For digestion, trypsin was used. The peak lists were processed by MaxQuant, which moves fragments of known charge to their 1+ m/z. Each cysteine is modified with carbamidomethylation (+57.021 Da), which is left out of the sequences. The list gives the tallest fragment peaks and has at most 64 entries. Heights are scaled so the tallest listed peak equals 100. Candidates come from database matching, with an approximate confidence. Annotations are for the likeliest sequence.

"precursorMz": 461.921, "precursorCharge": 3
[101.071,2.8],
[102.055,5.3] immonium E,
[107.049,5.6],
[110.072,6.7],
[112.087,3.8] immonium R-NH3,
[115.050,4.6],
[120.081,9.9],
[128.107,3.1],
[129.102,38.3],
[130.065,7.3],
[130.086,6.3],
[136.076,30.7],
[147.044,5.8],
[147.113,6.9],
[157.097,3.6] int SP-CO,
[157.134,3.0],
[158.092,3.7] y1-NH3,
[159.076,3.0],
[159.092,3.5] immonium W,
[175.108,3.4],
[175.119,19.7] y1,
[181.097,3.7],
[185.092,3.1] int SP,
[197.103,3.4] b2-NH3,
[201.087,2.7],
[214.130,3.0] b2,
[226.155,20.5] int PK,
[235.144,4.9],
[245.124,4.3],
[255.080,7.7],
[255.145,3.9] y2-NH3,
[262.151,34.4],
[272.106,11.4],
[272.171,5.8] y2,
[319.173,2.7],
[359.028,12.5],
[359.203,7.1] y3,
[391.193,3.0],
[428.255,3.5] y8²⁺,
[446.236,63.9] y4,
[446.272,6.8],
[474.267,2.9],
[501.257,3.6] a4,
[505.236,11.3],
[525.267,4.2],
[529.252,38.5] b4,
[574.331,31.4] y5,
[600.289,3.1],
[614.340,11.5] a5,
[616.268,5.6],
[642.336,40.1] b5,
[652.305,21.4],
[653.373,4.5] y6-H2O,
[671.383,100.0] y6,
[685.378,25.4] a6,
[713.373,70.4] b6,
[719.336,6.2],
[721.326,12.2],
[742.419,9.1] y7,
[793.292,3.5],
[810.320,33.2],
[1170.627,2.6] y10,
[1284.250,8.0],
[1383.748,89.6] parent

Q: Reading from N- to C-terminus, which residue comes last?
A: Residue: arginine (R).

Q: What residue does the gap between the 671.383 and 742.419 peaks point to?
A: Measured gap 71.036 versus residue mass 71.037: a match to alanine (A).

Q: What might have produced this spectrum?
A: GRWELAPKSSPR
Confidence: secure
Competing matches: none

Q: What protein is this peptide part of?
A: Large ribosomal subunit protein bL34c (LOC104243819, A0A1U7YDR0, Nicotiana sylvestris), residues 139 to 150 (not unique: other genes encoding it, 1).